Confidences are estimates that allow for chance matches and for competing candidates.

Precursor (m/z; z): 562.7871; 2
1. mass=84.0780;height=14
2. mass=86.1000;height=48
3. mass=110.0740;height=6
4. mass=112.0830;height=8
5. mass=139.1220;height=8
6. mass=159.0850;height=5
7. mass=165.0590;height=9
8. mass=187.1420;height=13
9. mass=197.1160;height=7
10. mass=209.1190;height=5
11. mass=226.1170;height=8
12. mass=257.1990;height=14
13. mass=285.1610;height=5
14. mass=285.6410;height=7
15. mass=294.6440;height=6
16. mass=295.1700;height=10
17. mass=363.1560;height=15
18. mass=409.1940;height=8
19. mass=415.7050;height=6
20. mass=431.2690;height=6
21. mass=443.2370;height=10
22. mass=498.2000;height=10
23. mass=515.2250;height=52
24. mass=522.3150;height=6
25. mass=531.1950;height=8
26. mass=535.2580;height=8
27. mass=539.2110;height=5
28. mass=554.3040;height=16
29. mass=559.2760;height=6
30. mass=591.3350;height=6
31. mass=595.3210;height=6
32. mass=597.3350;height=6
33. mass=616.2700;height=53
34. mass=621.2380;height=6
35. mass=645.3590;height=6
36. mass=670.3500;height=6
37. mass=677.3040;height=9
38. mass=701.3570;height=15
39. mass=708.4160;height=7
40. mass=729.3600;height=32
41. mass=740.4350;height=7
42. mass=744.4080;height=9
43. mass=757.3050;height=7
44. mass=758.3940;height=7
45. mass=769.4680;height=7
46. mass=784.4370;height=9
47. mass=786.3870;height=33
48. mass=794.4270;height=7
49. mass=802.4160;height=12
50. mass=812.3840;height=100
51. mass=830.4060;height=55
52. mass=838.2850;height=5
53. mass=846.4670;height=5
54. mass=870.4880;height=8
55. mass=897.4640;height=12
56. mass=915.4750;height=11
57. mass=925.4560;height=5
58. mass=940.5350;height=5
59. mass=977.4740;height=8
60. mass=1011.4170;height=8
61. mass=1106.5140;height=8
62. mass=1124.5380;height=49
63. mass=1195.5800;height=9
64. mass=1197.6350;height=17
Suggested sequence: RENDTITIY [firm]
Elemental formula: C48H77N13O18
Calculated mass: 1123.5510 Da
Precursor error: +7.7 ppm
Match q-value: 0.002
Protein: SLAM family member 6 (SLAMF6, Q96DU3)
Residues: 301-309
Species: Homo sapiens
Residues the ladder does not order: R1-D4, I8-Y9
Matched peaks: 295.1700 [y(2)] | 515.2250 [b(4)] | 616.2700 [b(5)] | 729.3600 [b(6)] | 830.4060 [b(7)] | 415.7050 [b(7)^2] | 498.2000 [b(4)-17] | 812.3840 [b(7)-18] | 802.4160 [a(7)] | 86.1000 [imm(L/I)]

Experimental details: Sampled organism(s): Homo sapiens. Experimental condition: strain: LCL 721.220; material: B-lymphoblast cell line; genotype: HLA-B*44:02 with tapasin; extract: MHC class I immunoaffinity purified peptides, acid eluted; fraction: 5. These are peptides measured without any protease digest. Instrument = TripleTOF 5600.